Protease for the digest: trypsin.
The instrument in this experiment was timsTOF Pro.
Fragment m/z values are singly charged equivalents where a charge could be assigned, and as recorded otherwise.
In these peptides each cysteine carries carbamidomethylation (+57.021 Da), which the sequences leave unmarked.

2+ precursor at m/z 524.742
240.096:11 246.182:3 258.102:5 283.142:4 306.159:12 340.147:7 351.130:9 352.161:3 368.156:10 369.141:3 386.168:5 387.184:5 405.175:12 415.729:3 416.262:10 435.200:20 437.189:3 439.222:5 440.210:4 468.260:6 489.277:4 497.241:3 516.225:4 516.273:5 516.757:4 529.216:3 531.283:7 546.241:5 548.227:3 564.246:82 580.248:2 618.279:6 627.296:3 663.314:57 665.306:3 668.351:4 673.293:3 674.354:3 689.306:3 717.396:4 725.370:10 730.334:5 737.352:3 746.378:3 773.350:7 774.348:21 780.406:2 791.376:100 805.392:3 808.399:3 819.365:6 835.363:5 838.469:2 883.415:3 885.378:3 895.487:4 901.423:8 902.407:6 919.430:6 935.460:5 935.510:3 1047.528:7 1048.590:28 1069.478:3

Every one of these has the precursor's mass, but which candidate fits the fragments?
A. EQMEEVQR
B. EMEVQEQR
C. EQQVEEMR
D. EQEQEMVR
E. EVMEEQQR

Best fit: C

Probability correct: 0.99
Assigned peaks: 240.096 b2-18; 306.159 y2; 368.156 b3-18; 369.141 b3-17; 386.168 b3; 387.184 y6-18^2; 435.200 y3; 516.225 parent-17^2; 564.246 y4; 663.314 y5; 774.348 y6-17; 791.376 y6; 901.423 y7-18; 902.407 y7-17; 919.430 y7